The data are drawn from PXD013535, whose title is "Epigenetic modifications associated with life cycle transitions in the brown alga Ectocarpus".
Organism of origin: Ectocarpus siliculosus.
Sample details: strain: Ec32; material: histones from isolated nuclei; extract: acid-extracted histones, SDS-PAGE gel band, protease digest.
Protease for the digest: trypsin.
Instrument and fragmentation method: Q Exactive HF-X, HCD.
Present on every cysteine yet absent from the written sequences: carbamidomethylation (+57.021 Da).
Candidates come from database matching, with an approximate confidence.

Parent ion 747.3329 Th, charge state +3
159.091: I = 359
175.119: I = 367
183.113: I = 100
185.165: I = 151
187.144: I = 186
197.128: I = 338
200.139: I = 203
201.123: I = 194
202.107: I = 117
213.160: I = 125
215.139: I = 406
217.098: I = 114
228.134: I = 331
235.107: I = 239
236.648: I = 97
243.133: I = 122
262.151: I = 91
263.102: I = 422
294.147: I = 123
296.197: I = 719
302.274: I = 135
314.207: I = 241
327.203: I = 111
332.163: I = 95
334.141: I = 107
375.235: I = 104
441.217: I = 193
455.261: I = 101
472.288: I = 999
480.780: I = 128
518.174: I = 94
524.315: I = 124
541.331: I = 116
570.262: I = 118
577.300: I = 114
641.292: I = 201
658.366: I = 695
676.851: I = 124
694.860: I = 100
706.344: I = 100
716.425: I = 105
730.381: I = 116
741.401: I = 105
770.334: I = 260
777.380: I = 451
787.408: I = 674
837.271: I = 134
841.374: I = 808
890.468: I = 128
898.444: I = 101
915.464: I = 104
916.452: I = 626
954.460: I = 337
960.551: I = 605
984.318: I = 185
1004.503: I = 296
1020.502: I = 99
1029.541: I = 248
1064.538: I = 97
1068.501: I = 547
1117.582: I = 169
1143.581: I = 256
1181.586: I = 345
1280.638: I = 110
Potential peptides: {"FDASDEDGM[+15.9949]INLQ[+0.9840]EWPTVR": "99%"}
Modified residues: oxidation on M9 and deamidation on Q13
Formula: C96H142N24O36S
Calculated mass: 2238.9739 Da
Mass error: +1.3 ppm
Intensity explained: 38%
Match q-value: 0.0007
Neutral mass: 2238.977 Da
Order not fixed by the main ion series: F1-D2, S4-M9, T17-V18
Marked peaks: 159.091: imm W | 175.119: y1 | 228.134: y4-NH3 2+ | 235.107: a2 | 236.648: y4 2+ | 263.102: b2 | 334.141: b3 | 375.235: y3 | 455.261: y4-NH3 | 472.288: y4 | 658.366: y5 | 787.408: y6 | 898.444: y7-H2O | 916.452: y7 | 984.318: b9 | 1029.541: y8 | 1143.581: y9